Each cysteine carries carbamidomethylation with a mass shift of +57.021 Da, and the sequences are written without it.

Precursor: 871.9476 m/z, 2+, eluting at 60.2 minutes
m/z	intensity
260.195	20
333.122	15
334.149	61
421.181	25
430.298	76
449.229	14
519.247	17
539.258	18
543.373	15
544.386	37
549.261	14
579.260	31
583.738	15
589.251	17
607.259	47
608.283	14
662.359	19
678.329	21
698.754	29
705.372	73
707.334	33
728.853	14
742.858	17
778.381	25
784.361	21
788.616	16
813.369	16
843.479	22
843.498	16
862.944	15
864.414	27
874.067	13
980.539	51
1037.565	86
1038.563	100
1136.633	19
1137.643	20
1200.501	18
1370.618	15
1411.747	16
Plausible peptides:
  FWSWVGHANDIGLLK (0.99)
PTMs: none | Chemical formula: C84H119N21O20 | Calculated mass: 1741.8940 Da | Share of listed intensity explained: 59% | Neutral mass: 1741.881 Da | Residues the ladder does not order: F1-W2, A8-D10, L14-K15
Ion assignments:
1038.563  y10 M+1
1037.565  y10
430.298  y4
705.372  y13²⁺
334.149  b2
980.539  y9
607.259  b4
421.181  b3
1137.643  y11 M+1
260.195  y2
1136.633  y11
1200.501  b10
589.251  b4-H2O
843.498  y8
543.373  y5
862.944  precursor-H2O²⁺
1370.618  b12

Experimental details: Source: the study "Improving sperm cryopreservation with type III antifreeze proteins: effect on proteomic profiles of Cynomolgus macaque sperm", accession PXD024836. The study asks how antifreeze protein III (AFP III) protects cynomolgus macaque sperm during cryopreservation. Sperm proteomes of three groups were compared: fresh sperm, sperm frozen-thawed without AFP III, and sperm frozen-thawed with 0.1 µg/ml AFP III. Sample conditions: organism: Macaca fascicularis; material: sperm. The digestion used trypsin. Analysis was carried out on timsTOF Pro.